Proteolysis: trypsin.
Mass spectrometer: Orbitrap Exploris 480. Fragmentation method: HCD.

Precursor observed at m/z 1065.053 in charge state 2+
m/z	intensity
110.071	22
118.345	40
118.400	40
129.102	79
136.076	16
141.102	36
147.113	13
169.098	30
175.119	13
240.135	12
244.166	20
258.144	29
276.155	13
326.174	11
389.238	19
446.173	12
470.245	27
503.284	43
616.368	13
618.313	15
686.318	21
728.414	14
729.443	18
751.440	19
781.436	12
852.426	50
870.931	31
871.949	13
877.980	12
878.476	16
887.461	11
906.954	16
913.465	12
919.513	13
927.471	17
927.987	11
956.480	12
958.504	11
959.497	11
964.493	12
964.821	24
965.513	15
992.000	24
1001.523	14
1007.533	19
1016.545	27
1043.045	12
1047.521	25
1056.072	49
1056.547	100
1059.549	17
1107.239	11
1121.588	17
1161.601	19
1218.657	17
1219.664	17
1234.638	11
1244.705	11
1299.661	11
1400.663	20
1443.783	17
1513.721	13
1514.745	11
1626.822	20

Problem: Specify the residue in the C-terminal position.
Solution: Residue: lysine (K).

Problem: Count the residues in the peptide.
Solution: 18 amino acid residues.

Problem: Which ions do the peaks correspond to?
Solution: 147.11: y1, 276.16: y2, 389.24: y3, 503.28: y4, 616.37: y5, 729.44: y6, 958.50: y8, 1443.78: y12, 470.25: b4, 686.32: b6, 1400.66: b12, 1513.72: b13, 1626.82: b14, 870.93: b15++, 927.47: b16++, 992.00: b17++, 129.10: y1-H2O, 258.14: y2-H2O, 1056.55: precursor-NH3++

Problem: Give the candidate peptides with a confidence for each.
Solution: (-17.03)-QMKVTDETVRNDLINLEK [near certain]